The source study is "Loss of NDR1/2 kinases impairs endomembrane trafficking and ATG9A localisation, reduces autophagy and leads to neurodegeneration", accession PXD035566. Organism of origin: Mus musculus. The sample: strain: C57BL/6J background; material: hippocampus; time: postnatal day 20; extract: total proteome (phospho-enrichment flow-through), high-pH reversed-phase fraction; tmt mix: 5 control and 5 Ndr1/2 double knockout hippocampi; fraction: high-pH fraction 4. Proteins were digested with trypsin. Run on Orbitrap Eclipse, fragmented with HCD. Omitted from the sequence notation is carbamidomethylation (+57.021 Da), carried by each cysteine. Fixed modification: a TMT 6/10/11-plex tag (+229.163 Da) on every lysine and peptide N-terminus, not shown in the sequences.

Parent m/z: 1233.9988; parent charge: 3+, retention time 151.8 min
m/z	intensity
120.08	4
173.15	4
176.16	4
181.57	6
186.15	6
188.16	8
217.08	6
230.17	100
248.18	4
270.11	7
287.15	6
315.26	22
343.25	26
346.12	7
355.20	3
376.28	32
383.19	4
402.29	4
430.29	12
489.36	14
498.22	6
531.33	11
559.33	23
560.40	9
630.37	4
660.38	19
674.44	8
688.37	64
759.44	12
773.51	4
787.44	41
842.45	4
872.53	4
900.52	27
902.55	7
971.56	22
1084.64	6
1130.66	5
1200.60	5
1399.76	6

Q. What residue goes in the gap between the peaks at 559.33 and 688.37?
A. They sit 129.04 apart, and that matches glutamate (E) (residue mass 129.04).

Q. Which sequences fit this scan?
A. {"LSEEVLALNGDQTEGIFRVPGDIDEVNALK": "99%"}

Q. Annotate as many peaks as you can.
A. 230.17 intact tag | 688.37 b4 | 787.44 b5 | 376.28 y1 | 900.52 b6 | 343.25 b1 | 559.33 b3 | 971.56 b7 | 315.26 a1 | 660.38 a4 | 489.36 y2 | 430.29 b2 | 759.44 a5 | 531.33 a3 | 560.40 y3 | 674.44 y4 | 902.55 y6 | 346.12 SEE internal | 270.11 PGD internal | 498.22 PGDID internal | 1399.76 y11 | 1084.64 b8 | 217.08 SE internal | 1130.66 y8 | 120.08 immonium F | 773.51 y5 | 872.53 a6 | 402.29 a2 | 383.19 PGDI internal